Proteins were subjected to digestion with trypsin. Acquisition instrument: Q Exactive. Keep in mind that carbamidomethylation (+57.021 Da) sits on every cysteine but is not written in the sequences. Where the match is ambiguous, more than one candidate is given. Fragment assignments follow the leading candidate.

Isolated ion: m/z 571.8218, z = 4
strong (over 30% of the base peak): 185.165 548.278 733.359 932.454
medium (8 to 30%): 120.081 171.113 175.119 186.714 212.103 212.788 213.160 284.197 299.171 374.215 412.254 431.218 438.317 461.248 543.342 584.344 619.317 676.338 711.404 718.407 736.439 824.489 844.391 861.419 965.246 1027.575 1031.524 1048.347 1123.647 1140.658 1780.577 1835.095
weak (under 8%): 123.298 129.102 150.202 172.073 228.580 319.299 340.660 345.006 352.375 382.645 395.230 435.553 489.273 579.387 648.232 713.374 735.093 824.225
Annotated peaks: 733.359 -> y8, 932.454 -> y10, 185.165 -> a2, 548.278 -> y5, 213.160 -> b2, 861.419 -> y9, 461.248 -> y4, 844.391 -> y9-NH3, 299.171 -> int. IQG, 619.317 -> y6, 711.404 -> b7-H2O, 284.197 -> int. GLL, 175.119 -> y1, 676.338 -> y7, 1031.524 -> y11, 1027.575 -> b10, 171.113 -> int. GL, 374.215 -> y3, 412.254 -> int. IQGL, 824.489 -> b8-H2O, 1140.658 -> b11, 1123.647 -> b11-NH3, 713.374 -> y15-NH3++
Peptide: VLSSLQTIQGLLVAQGGASSQAR, 0.99
Chemical formula: C97H170N30O33 | Monoisotopic mass: 2283.2547 Da | Matched intensity: 68% | Measured neutral mass: 2283.258 Da